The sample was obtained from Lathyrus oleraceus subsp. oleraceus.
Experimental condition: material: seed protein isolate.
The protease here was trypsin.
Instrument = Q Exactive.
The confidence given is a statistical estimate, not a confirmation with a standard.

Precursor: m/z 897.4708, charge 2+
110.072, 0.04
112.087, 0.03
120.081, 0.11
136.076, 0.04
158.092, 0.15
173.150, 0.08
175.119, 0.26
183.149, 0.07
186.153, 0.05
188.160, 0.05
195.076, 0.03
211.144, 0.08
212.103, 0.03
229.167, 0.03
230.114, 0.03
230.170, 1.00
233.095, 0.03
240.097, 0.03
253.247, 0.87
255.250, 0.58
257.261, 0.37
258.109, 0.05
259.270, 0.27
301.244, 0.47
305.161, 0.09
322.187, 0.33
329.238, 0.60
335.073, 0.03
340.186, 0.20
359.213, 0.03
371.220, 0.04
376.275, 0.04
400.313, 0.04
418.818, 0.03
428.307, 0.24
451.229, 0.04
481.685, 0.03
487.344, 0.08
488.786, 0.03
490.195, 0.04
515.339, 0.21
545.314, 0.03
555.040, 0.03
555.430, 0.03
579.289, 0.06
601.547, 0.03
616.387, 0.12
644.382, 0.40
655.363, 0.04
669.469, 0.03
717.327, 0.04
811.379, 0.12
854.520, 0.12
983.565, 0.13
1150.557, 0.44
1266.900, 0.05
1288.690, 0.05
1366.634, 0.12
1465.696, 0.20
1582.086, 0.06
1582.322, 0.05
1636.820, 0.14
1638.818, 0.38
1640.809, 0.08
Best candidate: [+229.1629]-VVSEPIEMTQEFR
How sure: very high, 99%
PTMs: a TMT 6/10/11-plex tag on the N-terminus
Formula: C76[13C]4H129N18[15N]O25S
Explained intensity: 62%
Bond coverage: 10 of 12
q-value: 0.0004
Protein: NADH dehydrogenase [ubiquinone] iron-sulfur protein 3 (nad9, A0A8A4HMD8)
Location: 188-200
Interpreted peaks: 112.09: imm(R-NH3), 120.08: imm(F), 158.09: y1-NH3, 175.12: y1, 183.15: int. PI-CO, 211.14: int. PI, 212.10: int. TQ-H2O, 230.11: int. TQ, 230.17: intact tag, 233.10: int. MT, 240.10: int. QE-H2O, 258.11: int. QE, 301.24: a1, 305.16: y2-NH3, 322.19: y2, 329.24: b1, 340.19: int. EPI, 400.31: a2, 428.31: b2, 451.23: y3, 487.34: a3, 490.20: int. EMTQ, 515.34: b3, 579.29: y4, 616.39: a4, 644.38: b4, 811.38: y6, 854.52: b6, 983.57: b7, 1150.56: y9, 1366.63: y11, 1465.70: y12